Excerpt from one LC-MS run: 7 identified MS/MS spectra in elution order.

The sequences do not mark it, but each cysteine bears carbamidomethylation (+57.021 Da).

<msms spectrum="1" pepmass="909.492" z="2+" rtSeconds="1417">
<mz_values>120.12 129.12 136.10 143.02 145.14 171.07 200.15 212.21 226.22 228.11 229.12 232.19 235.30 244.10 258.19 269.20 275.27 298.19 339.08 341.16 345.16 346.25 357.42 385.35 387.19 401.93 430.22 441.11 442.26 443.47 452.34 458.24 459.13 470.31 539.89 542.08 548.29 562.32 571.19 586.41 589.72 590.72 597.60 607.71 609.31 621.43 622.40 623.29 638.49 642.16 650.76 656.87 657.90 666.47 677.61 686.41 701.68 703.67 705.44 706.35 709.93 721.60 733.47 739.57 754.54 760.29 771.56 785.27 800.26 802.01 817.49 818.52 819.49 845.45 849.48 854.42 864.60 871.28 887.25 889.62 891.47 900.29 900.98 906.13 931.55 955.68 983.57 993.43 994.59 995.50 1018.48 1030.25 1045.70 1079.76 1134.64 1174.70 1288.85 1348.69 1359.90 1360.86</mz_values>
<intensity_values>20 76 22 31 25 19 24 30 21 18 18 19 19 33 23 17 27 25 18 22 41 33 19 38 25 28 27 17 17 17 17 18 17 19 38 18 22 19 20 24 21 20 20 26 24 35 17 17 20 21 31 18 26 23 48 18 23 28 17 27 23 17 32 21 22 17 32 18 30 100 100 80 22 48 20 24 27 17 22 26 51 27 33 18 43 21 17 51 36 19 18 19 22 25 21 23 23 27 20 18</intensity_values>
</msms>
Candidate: IDKITLNMGVGGAASDKK, probability 90%
Modifications: none
Matched intensity: 14%
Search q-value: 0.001
Order taken from the database: I1-D2, K3-I4, N7-M8, G9-V10, G11-A13, A14-D16
Labelled peaks: y1-H2O at 129.12; y8 at 733.47; y2 at 275.27; y14 at 1348.69; y10 at 889.62; y2-NH3 at 258.19; b6-H2O at 666.47; y5 at 548.29; y12 at 1134.64; b5 at 571.19; b4 at 470.31; b2 at 229.12; b3-H2O at 339.08; b4-H2O at 452.34

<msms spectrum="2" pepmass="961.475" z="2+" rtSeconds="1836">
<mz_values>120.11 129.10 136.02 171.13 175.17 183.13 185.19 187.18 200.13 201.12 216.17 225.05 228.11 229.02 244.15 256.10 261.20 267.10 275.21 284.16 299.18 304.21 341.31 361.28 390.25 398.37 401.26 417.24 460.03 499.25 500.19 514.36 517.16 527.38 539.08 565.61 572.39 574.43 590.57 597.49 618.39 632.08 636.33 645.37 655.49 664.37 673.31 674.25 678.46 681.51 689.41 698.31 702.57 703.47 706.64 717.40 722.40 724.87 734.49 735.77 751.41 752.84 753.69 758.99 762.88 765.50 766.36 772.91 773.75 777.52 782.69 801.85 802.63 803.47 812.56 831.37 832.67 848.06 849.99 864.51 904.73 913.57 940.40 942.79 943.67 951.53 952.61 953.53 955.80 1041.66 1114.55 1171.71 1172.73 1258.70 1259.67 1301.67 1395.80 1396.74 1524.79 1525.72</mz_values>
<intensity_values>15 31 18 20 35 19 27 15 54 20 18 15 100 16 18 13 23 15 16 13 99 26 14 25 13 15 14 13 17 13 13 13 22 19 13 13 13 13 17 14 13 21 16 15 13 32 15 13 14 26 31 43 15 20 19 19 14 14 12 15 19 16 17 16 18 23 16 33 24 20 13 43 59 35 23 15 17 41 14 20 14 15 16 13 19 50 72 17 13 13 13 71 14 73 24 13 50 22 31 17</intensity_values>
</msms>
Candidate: NIAVEHSGYSVFTGVGER, probability 99%
Modifications: none
Matched intensity: 48%
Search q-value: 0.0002
Order taken from the database: T13-V15
Labelled peaks: b2 at 228.11; b3 at 299.18; y12 at 1258.70; parent-H2O++ at 952.61; y11 at 1171.71; a2 at 200.13; y9 at 951.53; y13 at 1395.80; y13++ at 698.31; y16++ at 848.06; y1 at 175.17; b6 at 664.37; y14 at 1524.79; y2 at 304.21; y3 at 361.28; y12 iso1 at 1259.67; y7 at 765.50; y15++ at 812.56; y13 iso1 at 1396.74; y8 at 864.51; b5 at 527.38; b7 at 751.41; y14++ at 762.88; immonium Y at 136.02; y14 iso1 at 1525.72; a6 at 636.33; b4 at 398.37; immonium F at 120.11; y17++ at 904.73; y11 iso1 at 1172.73; y6 at 618.39; a5 or y5-H2O at 499.25; y10 at 1114.55; b7-NH3 at 734.49

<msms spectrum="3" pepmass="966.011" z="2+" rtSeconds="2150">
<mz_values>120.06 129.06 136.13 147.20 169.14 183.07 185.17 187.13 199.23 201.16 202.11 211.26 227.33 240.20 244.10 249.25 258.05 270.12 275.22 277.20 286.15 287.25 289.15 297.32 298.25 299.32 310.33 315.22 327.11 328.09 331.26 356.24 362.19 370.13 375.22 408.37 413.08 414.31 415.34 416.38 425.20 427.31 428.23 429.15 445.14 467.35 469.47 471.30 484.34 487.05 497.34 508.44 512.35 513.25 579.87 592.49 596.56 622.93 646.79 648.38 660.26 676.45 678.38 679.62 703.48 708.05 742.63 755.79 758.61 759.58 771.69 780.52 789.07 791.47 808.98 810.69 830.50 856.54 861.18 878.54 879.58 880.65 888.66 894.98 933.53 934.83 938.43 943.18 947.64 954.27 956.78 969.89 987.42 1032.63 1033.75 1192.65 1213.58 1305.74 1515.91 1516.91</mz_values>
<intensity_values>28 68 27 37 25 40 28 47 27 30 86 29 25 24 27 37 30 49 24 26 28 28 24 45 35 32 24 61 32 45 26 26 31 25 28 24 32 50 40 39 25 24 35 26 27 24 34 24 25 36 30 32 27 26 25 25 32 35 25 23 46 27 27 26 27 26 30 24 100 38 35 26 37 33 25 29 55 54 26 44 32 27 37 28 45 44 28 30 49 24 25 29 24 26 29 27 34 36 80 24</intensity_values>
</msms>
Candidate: SNLTPILCVGETEIEKK, probability 99%
Modifications: only the fixed ones
Matched intensity: 19%
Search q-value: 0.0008
Order taken from the database: S1-N2, P5-I6, G10-E15
Labelled peaks: y13++ at 758.61; b2 at 202.11; y13 at 1515.91; b3 at 315.22; y8 at 933.53; y1 at 147.20; y11 at 1305.74; b2-NH3 at 185.17; y10 at 1192.65; y9 at 1032.63; y14++ at 808.98; y2 at 275.22; y8++ at 467.35; y13 iso1 at 1516.91

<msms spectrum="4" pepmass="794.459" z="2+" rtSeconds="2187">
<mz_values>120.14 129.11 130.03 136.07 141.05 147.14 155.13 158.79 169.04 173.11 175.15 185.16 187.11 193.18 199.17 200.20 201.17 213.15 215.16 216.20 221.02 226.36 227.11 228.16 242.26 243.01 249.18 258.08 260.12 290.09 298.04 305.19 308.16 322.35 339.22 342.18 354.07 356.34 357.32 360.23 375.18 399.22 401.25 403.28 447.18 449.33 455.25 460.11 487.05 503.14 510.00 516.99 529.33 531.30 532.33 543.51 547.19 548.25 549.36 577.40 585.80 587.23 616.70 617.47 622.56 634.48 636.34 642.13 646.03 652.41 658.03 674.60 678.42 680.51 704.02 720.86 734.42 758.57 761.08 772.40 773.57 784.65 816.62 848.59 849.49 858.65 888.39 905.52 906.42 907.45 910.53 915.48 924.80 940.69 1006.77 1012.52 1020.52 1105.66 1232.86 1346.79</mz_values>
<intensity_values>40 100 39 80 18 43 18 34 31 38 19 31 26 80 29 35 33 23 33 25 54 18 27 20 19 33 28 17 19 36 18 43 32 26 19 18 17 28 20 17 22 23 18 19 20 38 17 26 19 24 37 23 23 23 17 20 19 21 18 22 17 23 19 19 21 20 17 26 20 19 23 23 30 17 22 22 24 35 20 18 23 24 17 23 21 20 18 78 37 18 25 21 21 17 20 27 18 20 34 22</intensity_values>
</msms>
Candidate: KINPENTIFLIASK, probability 99%
Modifications: none
Matched intensity: 17%
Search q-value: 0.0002
Order taken from the database: K1-I2, P4-E5, N6-I8, A12-S13
Labelled peaks: y1-H2O at 129.11; y3 at 305.19; y1 at 147.14; immonium F at 120.14; y11 at 1232.86; y6 at 678.42; b3 at 356.34; b8 at 910.53; y5 at 531.30; y12 at 1346.79; y9 at 1006.77; b2 at 242.26; b3-NH3 at 339.22; y4-NH3 at 401.25

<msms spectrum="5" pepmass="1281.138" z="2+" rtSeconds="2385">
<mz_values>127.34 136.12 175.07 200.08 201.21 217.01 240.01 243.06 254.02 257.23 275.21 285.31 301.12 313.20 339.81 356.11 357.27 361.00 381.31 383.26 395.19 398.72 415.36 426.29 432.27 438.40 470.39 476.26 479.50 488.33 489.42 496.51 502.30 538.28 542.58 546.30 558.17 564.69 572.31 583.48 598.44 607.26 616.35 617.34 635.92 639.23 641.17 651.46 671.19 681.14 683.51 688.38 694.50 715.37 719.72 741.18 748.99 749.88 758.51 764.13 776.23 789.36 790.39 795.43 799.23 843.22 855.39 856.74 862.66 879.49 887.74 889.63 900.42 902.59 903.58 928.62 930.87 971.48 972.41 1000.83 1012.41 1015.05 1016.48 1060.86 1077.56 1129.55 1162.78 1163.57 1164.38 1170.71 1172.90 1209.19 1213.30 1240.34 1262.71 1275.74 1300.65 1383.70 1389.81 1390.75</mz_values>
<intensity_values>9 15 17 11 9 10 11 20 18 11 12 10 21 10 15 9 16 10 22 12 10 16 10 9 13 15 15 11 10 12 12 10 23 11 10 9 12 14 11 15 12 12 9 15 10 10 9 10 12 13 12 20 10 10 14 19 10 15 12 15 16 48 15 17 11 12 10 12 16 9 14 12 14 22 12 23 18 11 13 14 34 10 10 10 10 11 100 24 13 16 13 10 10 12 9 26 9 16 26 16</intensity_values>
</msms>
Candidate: IELSSAQQTDVNLPYITADSNGPK, probability 99%
Modifications: none
Matched intensity: 28%
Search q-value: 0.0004
Order taken from the database: I1-E2, S4-V11, P14-Y15, S20-N21, G22-K24
Labelled peaks: y11 at 1162.78; y8 at 789.36; y12 at 1275.74; y13 at 1389.81; y5 at 502.30; y9 at 902.59; y3 at 301.12; y7 at 688.38; b2 at 243.06; y13 iso1 at 1390.75; b6-H2O at 583.48; immonium Y at 136.12; y8 iso1 at 790.39; y6 at 617.34; y9 iso1 at 903.58; y4 or a4 at 415.36; b3 at 356.11

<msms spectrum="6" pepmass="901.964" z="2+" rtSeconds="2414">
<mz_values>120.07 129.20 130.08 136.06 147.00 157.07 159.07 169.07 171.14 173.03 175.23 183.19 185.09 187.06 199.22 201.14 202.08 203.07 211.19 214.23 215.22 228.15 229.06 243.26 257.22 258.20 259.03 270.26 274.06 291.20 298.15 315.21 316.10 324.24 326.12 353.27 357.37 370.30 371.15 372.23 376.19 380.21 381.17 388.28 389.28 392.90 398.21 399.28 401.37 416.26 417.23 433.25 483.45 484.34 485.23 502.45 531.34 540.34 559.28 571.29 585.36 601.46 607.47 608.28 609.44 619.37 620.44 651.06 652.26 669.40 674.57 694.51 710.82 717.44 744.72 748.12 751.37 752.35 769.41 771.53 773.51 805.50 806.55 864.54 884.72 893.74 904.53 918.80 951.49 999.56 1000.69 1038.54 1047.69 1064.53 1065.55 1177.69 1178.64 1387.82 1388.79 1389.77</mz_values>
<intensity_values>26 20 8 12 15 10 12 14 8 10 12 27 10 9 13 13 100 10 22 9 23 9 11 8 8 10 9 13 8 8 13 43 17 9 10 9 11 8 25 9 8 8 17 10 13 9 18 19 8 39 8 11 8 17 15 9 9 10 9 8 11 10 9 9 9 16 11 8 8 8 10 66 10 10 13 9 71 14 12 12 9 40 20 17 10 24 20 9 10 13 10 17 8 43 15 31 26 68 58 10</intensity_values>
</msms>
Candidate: SNLTPILCVGETEIEK, probability 99%
Modifications: only the fixed ones
Matched intensity: 44%
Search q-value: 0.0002
Order taken from the database: S1-N2, P5-I6, G10-E11, T12-E13, I14-K16
Labelled peaks: b2 at 202.08; y12 at 1387.82; y12++ at 694.51; y12 iso1 at 1388.79; b3 at 315.21; y9 at 1064.53; y7 at 805.50; b4 at 416.26; y10 at 1177.69; y10 iso1 at 1178.64; y1-H2O at 129.20; y8 at 904.53; y7 iso1 at 806.55; b4-NH3 at 399.28; b4-H2O at 398.21; b10-NH3 at 1038.54; y5 at 619.37; y9 iso1 at 1065.55; y3 at 389.28; b3-NH3 at 298.15; y2-H2O at 258.20; b2-NH3 at 185.09; a4 at 388.28; b4 iso1 at 417.23

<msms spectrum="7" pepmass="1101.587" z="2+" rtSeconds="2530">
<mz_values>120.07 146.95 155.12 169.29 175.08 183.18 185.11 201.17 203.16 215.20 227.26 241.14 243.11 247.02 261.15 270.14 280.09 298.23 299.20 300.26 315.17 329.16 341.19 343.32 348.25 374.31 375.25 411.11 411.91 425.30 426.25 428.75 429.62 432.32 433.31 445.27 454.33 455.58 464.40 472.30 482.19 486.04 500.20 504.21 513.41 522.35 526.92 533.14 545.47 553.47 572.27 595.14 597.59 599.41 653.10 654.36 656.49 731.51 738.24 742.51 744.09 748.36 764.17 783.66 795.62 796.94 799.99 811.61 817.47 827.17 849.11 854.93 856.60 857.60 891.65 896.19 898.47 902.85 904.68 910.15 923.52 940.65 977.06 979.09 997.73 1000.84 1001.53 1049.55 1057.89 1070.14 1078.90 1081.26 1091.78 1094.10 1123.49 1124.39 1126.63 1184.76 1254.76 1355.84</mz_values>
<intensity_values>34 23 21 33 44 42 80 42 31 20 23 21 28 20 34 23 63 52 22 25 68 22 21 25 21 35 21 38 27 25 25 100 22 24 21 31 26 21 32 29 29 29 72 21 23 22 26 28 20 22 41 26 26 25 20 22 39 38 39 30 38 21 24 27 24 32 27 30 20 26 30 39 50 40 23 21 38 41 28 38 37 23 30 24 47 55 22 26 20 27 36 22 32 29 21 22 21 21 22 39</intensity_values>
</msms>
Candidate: TTPSIIAYTQEGEVLVGQPAK, probability 99%
Modifications: none
Matched intensity: 23%
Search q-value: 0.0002
Order taken from the database: S4-I6, A7-Y8, V14-L15, V16-Q18, P19-A20
Labelled peaks: b2-H2O at 185.11; y5 or b5 at 500.20; y3 at 315.17; y19++ at 1000.84; y10 at 997.73; a2 at 175.08; y13 at 1355.84; b2 at 203.16; y8 at 811.61; b5-H2O or y5-H2O at 482.19; a5 at 472.30; y4-H2O at 425.30; y6 at 599.41; b3 at 300.26; y15++ at 795.62; y9 at 940.65; y1 at 146.95; y12 at 1254.76; y11 at 1126.63

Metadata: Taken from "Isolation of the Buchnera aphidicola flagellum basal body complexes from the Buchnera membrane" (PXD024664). Taxon: Buchnera aphidicola str. APS (Acyrthosiphon pisum). Buchnera cells isolated from pea aphids, lysed (lysozyme, EDTA, Triton, DNase), pH 10, 5000g spins, 30,000g pellet in TET buffer; SDS-PAGE bands excised; C18 nanoLC-MS/MS on Orbitrap Fusion, HCD; SEQUEST/Proteome Discoverer. Sample conditions: strain: APS (symbiont of Acyrthosiphon pisum); material: Buchnera cells isolated from pea aphids; host: Acyrthosiphon pisum line LSR1, 4th instar. Proteolytic enzyme: trypsin. Instrument of acquisition: Orbitrap Fusion. Fragment masses are of low resolution, good to about 0.5 m/z.